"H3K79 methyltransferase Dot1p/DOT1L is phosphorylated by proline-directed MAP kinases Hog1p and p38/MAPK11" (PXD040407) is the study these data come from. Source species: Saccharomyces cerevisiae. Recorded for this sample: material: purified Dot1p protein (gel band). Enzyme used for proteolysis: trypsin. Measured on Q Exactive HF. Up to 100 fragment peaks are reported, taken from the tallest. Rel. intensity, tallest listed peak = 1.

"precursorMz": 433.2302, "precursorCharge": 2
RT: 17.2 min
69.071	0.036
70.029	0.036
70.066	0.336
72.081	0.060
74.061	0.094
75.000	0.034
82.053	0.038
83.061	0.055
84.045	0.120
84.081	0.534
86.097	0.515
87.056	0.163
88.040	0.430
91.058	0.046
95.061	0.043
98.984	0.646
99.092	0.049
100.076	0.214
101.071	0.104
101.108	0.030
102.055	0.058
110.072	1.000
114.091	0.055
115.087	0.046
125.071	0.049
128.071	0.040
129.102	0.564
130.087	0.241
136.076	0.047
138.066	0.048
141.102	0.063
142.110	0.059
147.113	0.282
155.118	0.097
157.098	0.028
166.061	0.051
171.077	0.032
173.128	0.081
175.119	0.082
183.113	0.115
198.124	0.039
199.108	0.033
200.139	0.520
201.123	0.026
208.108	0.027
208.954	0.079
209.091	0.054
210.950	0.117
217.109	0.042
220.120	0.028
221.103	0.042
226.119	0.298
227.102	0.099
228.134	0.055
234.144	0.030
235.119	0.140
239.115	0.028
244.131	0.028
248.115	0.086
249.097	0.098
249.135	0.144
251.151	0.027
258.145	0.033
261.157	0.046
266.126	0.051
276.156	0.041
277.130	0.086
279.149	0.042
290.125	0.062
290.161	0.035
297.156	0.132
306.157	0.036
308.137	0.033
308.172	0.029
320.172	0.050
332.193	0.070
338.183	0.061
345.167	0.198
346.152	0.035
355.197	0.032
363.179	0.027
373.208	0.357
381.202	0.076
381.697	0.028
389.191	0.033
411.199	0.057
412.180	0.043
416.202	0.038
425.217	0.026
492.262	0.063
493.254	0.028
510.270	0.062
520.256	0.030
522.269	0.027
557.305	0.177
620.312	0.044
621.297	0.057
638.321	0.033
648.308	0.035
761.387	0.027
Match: NIQHPEK (99%)
Modifications: none; Chemical formula: C37H60N12O12; Calculated monoisotopic mass: 864.4454 Da; Mass error: +0.6 ppm; Bonds covered: 5 of 6; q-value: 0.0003; Precursor neutral mass: 864.446 Da; Stretches of unproven order: N1-I2
Peak assignments:
147.113	y(1)
276.156	y(2)
373.208	y(3)
510.270	y(4)
638.321	y(5)
228.134	b(2)
493.254	b(4)
129.102	y(1)-H2O
130.087	y(1)-NH3
258.145	y(2)-H2O
355.197	y(3)-H2O
492.262	y(4)-H2O
620.312	y(5)-H2O
621.297	y(5)-NH3
338.183	b(3)-H2O
87.056	a(1)
200.139	a(2)
363.179	int(QHP)
70.066	immonium P
84.045	immonium E-H2O
84.081	immonium K-NH3
86.097	immonium L/I
101.071	immonium Q
101.108	immonium K
102.055	immonium E
110.072	immonium H